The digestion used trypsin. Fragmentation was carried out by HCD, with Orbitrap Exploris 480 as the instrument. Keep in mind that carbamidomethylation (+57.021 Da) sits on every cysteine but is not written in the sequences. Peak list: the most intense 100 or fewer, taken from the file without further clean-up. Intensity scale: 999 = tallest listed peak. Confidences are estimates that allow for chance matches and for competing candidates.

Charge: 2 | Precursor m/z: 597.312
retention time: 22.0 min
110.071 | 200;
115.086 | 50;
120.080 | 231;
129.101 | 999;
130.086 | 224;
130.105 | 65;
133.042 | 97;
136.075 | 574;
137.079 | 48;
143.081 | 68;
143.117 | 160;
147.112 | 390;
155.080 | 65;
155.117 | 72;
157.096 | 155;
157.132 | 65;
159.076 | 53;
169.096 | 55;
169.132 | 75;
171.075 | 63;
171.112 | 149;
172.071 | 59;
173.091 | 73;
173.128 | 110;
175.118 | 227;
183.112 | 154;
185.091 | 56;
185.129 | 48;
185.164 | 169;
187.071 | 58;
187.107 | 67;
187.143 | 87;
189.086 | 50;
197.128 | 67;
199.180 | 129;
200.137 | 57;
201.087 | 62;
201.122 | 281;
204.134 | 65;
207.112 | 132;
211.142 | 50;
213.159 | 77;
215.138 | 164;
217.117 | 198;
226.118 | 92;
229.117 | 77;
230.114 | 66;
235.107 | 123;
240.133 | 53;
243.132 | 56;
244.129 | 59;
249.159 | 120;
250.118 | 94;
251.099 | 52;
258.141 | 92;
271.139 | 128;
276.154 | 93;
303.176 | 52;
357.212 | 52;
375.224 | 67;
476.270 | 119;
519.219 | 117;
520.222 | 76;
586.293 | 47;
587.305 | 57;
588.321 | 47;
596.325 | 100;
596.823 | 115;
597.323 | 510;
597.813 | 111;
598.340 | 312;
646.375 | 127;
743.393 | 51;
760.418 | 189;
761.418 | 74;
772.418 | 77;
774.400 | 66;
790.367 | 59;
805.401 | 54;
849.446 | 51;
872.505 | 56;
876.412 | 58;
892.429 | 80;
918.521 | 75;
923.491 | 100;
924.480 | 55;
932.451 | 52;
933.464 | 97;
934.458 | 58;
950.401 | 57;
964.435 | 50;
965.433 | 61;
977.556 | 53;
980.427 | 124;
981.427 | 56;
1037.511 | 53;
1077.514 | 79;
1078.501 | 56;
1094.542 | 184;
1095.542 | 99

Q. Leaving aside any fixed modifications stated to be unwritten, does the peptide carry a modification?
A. No, none.

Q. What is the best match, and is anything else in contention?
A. VGNYNGLTVEK, 99%

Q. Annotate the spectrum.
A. 147.11 is y1+ | 276.15 is y2+ | 375.22 is y3+ | 476.27 is y4+ | 646.38 is y6+ | 760.42 is y7+ | 1037.51 is y9+ | 1094.54 is y10+ | 157.10 is b2+ | 271.14 is b3+ | 130.09 is y1-NH3+ | 258.14 is y2-H2O+ | 357.21 is y3-H2O+ | 743.39 is y7-NH3+ | 1077.51 is y10-NH3+ | 129.10 is a2+ | 136.08 is immonium Y | 130.11 is a2+ isotope | 137.08 is immonium Y isotope | 761.42 is y7+ isotope | 1095.54 is y10+ isotope